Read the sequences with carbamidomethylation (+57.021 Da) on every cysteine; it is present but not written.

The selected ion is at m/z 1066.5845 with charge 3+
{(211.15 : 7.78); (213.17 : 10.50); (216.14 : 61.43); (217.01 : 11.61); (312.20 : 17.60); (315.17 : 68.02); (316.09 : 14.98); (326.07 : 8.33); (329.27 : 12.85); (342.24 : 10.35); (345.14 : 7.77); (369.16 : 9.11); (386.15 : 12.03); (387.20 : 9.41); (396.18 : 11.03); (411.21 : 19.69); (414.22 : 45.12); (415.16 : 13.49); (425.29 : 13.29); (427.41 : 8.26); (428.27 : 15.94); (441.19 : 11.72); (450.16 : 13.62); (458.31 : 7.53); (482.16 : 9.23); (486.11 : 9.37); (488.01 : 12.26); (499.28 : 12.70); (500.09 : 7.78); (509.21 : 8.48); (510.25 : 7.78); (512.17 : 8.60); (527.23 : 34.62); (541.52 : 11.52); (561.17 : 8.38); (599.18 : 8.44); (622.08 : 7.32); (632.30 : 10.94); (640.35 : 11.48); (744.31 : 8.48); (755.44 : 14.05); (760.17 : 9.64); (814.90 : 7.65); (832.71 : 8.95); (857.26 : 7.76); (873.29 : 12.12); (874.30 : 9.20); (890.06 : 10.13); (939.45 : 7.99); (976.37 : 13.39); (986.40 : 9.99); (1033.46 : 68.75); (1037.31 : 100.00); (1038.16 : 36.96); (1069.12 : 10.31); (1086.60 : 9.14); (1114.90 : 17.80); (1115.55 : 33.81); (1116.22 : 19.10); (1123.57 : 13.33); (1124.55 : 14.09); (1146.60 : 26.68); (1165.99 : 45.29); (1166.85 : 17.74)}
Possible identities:
1) SQVVLIDITGVPVVDTMVAHHIIQASEAVR 99%
Mass error: +1.2 ppm; Explained intensity: 46%; Cleavages seen: 15 of 29; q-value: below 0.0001; Source protein: RsbT co-antagonist protein RsbRA (rsbRA, P42409); Location: 190-219; Neutral mass: 3196.732 Da
Annotated peaks: 216.14 = b2 | 315.17 = b3 | 345.14 = y3 | 396.18 = b4-18 | 414.22 = b4 | 415.16 = b4 isotope | 499.28 = a5 | 509.21 = b5-18 | 527.23 = b5 | 561.17 = y5 | 632.30 = y6 | 640.35 = b6 | 755.44 = b7 | 939.45 = y17^2 | 1037.31 = y19^2 | 1086.60 = y20^2 | 1115.55 = y21^2 | 1123.57 = y10 | 1165.99 = y22^2

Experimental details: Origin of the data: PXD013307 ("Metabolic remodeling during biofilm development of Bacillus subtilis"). Species sampled: Bacillus subtilis subsp. subtilis NCIB 3610 = ATCC 6051 = DSM 10. The sample: strain: NCIB 3610; material: pellicle biofilm cells; time: 32 h. Proteins were proteolysed with trypsin. The technique used to fragment the peptides was HCD. Fragment tolerance: 0.5 m/z.